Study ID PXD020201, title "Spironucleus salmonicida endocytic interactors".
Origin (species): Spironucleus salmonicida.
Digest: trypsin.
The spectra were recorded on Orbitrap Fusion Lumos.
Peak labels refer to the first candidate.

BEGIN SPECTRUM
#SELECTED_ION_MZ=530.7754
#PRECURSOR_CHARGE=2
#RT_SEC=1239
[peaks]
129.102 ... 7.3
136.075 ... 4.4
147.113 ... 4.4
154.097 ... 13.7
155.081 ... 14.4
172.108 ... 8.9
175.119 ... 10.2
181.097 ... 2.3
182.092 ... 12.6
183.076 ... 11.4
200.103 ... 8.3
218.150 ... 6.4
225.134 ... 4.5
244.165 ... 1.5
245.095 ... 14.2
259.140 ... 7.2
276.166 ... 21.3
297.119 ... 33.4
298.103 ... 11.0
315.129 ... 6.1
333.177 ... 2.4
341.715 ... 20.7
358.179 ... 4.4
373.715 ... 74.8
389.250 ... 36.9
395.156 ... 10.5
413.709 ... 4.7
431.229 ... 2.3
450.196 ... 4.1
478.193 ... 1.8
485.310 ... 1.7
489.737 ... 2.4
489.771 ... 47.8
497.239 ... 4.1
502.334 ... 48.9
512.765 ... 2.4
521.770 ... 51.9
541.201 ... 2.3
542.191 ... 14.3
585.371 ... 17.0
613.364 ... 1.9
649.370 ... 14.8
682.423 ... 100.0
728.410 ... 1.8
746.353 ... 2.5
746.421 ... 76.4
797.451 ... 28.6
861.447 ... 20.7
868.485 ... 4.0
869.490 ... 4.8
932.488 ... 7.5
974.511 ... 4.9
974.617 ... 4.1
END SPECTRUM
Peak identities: 172.108 [a2], 175.119 [y1], 182.092 [b2-H2O], 183.076 [b2-NH3], 200.103 [b2], 245.095 [internal PM[Oxidation]], 259.140 [y2-NH3], 276.166 [y2], 297.119 [b3-H2O], 298.103 [b3-NH3], 315.129 [b3], 341.715 [y6-CH4SO++], 358.179 [internal PM[Oxidation]L], 373.715 [y6++], 389.250 [y3], 395.156 [b4-NH3], 431.229 [y7++], 485.310 [y4-NH3], 502.334 [y4], 521.770 [precursor-H2O++], 542.191 [b5-NH3], 585.371 [y5-CH4SO], 649.370 [y5], 682.423 [y6-CH4SO], 728.410 [y6-H2O], 746.421 [y6], 797.451 [y7-CH4SO], 861.447 [y7], 868.485 [y8-CH4SO], 932.488 [y8]
Peptide candidates:
1. QADPM[Oxidation]LLTR (0.99)
Modifications: oxidation on M5; Chemical formula: C44H77N13O15S; Monoisotopic mass: 1059.5383 Da; Precursor mass error: -1.9 ppm; Explained intensity: 82%; Backbone bonds with an ion: 8 of 8; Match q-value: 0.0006